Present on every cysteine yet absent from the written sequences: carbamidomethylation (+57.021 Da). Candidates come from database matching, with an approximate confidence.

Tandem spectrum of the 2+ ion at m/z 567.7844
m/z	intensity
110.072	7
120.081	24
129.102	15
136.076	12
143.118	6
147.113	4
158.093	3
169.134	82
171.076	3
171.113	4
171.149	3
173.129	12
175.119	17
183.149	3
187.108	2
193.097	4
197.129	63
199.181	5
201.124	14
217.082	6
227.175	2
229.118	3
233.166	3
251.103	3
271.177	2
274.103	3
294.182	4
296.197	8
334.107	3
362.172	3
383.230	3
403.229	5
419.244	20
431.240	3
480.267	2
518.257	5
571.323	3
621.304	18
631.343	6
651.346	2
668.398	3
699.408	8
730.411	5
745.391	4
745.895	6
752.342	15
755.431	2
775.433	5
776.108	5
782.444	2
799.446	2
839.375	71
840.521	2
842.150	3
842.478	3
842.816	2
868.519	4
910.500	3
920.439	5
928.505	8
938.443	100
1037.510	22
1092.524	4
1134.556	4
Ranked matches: {"PVVSMSDMLR": "99%"}
Mods: none; Formula: C47H83N13O15S2; Calculated monoisotopic mass: 1133.5573 Da; Matched intensity: 64%; Backbone bonds with an ion: 7 of 9; From protein: Vacuolar protein sorting-associated protein 4B (VPS4B, O75351); Protein positions: 407-416; Species: Homo sapiens; Measured neutral mass: 1133.554 Da; Order not fixed by the main ion series: S6-D7, M8-L9
What each peak is: 158.093 [y1-NH3]; 169.134 [a2]; 175.119 [y1]; 187.108 [int(VS)]; 197.129 [b2]; 271.177 [y2-NH3]; 296.197 [b3]; 334.107 [int(MSD)]; 383.230 [b4]; 419.244 [y3]; 621.304 [y5]; 752.342 [y6]; 839.375 [y7]; 920.439 [y8-H2O]; 938.443 [y8]; 1037.510 [y9]

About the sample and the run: Source species: Homo sapiens. Note that fragmentation was by HCD.